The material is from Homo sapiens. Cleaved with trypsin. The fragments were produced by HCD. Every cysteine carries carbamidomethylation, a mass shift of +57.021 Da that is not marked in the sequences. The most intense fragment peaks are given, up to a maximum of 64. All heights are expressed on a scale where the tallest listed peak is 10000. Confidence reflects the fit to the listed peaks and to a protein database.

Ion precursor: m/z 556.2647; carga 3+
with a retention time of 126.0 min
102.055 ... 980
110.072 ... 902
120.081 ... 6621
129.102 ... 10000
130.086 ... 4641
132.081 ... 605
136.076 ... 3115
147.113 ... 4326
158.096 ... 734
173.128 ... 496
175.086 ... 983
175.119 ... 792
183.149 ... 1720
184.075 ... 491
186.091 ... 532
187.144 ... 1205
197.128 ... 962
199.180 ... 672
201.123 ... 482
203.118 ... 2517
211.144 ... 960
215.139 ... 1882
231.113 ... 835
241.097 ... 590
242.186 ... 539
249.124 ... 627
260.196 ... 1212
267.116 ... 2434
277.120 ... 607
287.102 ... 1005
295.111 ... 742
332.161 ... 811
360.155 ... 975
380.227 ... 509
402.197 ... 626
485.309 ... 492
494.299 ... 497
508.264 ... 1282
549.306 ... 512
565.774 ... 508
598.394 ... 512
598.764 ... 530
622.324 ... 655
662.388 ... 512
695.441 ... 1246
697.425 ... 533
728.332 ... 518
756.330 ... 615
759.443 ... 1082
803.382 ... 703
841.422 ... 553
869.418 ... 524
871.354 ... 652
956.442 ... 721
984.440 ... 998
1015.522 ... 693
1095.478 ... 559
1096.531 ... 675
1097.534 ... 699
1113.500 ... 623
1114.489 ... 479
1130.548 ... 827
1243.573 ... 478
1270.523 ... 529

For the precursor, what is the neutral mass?
1665.772 Da, which is the difference m/z − 1.00728 multiplied by 3.

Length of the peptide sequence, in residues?
13 residues.

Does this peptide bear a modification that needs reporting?
Yes. To report: oxidation on M1.

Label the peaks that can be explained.
147.113 -> y1; 260.196 -> y2; 494.299 -> y4; 1015.522 -> y8; 508.264 -> y8(2+); 1130.548 -> y9; 565.774 -> y9(2+); 622.324 -> y10(2+); 295.111 -> b2; 129.102 -> y1-18; 130.086 -> y1-17; 242.186 -> y2-18; 231.113 -> b2-64; 360.155 -> b3-64; 267.116 -> a2; 102.055 -> immonium E; 120.081 -> immonium F; 136.076 -> immonium Y

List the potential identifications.
M(+15.99)FEIDYSRDSFLK [secure]

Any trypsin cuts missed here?
Missed cleavages: 1; C-terminal to R8.

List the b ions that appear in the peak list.
b2.

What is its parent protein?
Beta-galactosidase (GLB1, P16278), residues 31 to 43.

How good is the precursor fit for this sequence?
Theoretical m/z 556.2642; mass error +0.8 ppm.